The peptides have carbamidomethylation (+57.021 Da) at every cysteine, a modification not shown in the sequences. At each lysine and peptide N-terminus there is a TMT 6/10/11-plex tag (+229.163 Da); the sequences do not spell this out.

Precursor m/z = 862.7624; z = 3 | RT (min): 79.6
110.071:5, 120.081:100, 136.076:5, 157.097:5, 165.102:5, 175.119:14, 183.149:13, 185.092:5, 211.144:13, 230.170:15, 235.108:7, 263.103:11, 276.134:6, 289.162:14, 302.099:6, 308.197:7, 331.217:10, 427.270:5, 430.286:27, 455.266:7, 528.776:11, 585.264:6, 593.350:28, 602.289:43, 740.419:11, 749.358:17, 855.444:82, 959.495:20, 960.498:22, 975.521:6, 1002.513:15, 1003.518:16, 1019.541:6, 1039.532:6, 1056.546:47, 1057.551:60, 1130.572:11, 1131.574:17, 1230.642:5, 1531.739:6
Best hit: TVYFDFQVGEDPPLFPSENR
Estimated confidence: confident
Other candidates: -
Modified residues: only the fixed ones
Elemental formula: C117[13C]4H173N26[15N]O36
Bonds covered: 13 of 19
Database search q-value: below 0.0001
Observed mass: 2585.265 Da
Residues the ladder does not order: V8-D11, P13-L14, P16-E18
Explained peaks:
110.071:5 ?, 120.081:100 imm F, 136.076:5 imm Y, 157.097:5 internal-VG, 165.102:5 ?, 175.119:14 y1, 183.149:13 internal-PL-CO, 185.092:5 internal-PS, 211.144:13 internal-PL, 230.170:15 whole tag, 235.108:7 internal-FD-CO, 263.103:11 internal-FD, 276.134:6 internal-FQ, 289.162:14 y2, 302.099:6 internal-GED, 308.197:7 internal-PPL, 331.217:10 b1, 427.270:5 ?, 430.286:27 b2, 455.266:7 internal-PPLF, 528.776:11 y9^2, 585.264:6 y5-NH3, 593.350:28 b3, 602.289:43 y5, 740.419:11 b4, 749.358:17 y6, 855.444:82 b5, 959.495:20 y8, 960.498:22 y8+i, 975.521:6 ?, 1002.513:15 b6, 1003.518:16 b6+i, 1019.541:6 ?, 1039.532:6 ?, 1056.546:47 y9, 1057.551:60 y9+i, 1130.572:11 b7, 1131.574:17 ?, 1230.642:5 ?, 1531.739:6 ?

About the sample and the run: The origin of the sample is Homo sapiens. Experimental condition: strain: HEK293; material: cell lysate; treatment: anti-myc co-immunoprecipitation (PMP22 bait); extract: anti-myc immunoprecipitate; method: TMT 6-plex, MudPIT LC-MS/MS. Protease: trypsin. Fragmentation method: HCD.